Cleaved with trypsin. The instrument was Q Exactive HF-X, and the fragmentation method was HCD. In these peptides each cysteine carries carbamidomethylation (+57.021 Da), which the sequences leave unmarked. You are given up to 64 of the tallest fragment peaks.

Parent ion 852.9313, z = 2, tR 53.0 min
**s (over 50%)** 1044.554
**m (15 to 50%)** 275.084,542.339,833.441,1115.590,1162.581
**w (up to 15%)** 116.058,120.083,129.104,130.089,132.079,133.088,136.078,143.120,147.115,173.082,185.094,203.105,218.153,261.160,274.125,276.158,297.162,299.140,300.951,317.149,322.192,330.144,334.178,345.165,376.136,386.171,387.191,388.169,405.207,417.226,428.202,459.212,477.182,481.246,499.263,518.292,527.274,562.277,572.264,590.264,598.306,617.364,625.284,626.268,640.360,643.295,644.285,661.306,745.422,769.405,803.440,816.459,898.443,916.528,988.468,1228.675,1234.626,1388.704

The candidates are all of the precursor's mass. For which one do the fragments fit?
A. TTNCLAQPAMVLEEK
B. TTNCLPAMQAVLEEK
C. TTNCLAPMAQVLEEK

The answer is C.

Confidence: 99%
Ion assignments:
147.115,y1
276.158,y2
405.207,y3
518.292,y4
617.364,y5
745.422,y6
816.459,y7
1044.554,y9
1115.590,y10
1228.675,y11
1388.704,y12
203.105,b2
317.149,b3
477.182,b4
590.264,b5
661.306,b6
129.104,y1-H2O
130.089,y1-NH3
387.191,y3-H2O
185.094,b2-H2O
299.140,b3-H2O
572.264,b5-H2O
643.295,b6-H2O
644.285,b6-NH3
274.125,int CL
275.084,int NC
345.165,int CLA
376.136,int TNC
388.169,int NCL
428.202,int PMAQ
527.274,int PMAQV
640.360,int PMAQVL